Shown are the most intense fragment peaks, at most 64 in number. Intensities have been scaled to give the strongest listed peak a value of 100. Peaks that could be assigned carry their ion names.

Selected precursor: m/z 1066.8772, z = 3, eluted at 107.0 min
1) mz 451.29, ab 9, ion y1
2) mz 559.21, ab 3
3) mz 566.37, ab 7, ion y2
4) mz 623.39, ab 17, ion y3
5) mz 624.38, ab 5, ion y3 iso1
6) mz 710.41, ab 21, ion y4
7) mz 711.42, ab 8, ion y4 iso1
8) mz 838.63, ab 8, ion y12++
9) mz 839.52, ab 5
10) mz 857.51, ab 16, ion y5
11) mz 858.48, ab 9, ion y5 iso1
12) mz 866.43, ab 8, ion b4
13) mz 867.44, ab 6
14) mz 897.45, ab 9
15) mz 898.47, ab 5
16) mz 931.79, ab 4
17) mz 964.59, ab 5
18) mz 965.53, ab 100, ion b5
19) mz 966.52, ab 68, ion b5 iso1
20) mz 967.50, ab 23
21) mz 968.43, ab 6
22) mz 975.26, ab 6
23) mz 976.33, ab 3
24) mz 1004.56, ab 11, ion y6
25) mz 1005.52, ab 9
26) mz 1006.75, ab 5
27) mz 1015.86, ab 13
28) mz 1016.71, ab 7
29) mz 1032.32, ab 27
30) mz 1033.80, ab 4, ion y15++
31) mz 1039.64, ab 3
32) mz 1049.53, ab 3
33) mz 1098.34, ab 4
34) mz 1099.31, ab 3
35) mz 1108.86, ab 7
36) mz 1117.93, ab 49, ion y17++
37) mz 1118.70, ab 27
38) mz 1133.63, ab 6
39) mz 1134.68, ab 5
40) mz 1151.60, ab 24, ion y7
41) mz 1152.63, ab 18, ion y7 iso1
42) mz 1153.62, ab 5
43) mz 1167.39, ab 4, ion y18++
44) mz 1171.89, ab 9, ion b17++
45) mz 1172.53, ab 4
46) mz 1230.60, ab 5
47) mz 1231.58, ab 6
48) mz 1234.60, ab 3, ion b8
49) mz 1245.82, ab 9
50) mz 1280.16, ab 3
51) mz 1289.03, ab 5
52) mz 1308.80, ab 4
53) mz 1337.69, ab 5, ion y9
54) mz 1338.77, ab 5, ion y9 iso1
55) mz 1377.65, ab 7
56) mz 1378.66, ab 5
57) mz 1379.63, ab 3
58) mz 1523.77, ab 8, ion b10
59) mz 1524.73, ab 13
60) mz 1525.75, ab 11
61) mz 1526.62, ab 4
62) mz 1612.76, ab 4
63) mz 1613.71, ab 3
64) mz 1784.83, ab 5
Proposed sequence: [+304.2071]-M[+15.9949]DWLVPATC[+57.0215]EPIQSVFFFSGDK[+304.2071] (confident)
Elemental formula: C135[13C]14H222N28[15N]4O41S2; Calculated monoisotopic mass: 3197.6063 Da; Bonds covered: 13 of 21; Protein match: Vitronectin (VTN, P04004); Location: 422-443; Taxon: Homo sapiens; Order not fixed by the main ion series: M1-L4, P6-A7, C9-E10, P11-Q13, S14-V15

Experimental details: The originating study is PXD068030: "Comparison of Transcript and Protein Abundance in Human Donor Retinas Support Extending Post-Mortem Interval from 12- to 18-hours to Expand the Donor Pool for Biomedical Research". The sample comes from Homo sapiens. Conditions of this sample: material: retina (macular punch inferior to fovea); mixed in multiplex: post-mortem interval 12 h and 18 h, 7 donors; fraction: high pH fraction 32% acetonitrile. Protease for the digest: trypsin. Note that the data were acquired on Orbitrap Eclipse with CID fragmentation. The fragment scans are low resolution (about ±0.5 m/z).